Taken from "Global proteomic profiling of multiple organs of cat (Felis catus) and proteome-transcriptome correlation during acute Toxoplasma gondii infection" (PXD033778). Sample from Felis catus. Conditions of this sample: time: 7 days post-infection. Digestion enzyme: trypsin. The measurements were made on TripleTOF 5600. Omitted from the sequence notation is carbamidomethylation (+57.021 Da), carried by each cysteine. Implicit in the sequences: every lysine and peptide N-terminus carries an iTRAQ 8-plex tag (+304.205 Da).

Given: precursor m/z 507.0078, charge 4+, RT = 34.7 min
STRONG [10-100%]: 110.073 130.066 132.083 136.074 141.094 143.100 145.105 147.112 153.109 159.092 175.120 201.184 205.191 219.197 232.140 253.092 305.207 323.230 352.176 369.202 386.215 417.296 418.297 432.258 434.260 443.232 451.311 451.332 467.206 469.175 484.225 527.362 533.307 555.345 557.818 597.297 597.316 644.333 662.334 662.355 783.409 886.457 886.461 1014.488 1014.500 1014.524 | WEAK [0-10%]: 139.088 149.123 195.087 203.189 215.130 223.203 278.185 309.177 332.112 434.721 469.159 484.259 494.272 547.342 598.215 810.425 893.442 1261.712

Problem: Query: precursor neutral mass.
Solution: A neutral mass of 2024.002 Da follows from (m/z − 1.00728) × 4.

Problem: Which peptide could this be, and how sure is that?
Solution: LHTDDELNWLDHGR (prob. 0.99)

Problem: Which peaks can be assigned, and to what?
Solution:
- 175.120: y1
- 232.140: y2
- 369.202: y3
- 484.225: y4
- 597.316: y5
- 418.297: b1
- 555.345: b2
- 278.185: b2++
- 386.215: b4++
- 886.457: b5
- 352.176: y3-NH3
- 467.206: y4-NH3
- 434.721: b5-H2O++
- 527.362: a2
- 195.087: internal-HG
- 253.092: internal-DH
- 332.112: internal-TDD
- 110.073: imm. H
- 159.092: imm. W